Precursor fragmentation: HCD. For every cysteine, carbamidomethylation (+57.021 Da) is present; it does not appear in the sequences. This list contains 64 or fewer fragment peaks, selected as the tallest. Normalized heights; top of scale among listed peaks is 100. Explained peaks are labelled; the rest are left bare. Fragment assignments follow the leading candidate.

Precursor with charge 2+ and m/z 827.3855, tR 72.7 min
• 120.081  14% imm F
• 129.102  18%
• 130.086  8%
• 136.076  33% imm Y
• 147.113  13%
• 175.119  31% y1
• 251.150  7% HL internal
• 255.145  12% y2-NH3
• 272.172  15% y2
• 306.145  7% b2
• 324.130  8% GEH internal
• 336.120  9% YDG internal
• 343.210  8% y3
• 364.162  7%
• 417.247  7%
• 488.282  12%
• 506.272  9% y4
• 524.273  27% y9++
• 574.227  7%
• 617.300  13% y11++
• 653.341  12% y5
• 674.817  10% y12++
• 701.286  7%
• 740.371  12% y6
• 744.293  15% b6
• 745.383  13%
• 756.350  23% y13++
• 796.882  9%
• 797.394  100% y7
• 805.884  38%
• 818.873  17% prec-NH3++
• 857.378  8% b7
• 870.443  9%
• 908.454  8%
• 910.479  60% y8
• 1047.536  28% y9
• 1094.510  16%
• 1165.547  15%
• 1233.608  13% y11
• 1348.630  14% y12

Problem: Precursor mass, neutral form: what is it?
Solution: First m/z − 1.00728, then × 2: 1652.756 Da.

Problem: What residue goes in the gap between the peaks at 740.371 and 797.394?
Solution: The gap comes to 57.023. The residue that fits is glycine (G), residue mass 57.021.

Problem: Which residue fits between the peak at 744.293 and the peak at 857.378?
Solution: Peak-to-peak difference 113.085; matches leucine or isoleucine (L/I), residue mass 113.084.

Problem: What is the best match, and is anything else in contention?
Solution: {"[Carbamyl]-VYDGEHLGSFYAPR": "99%"}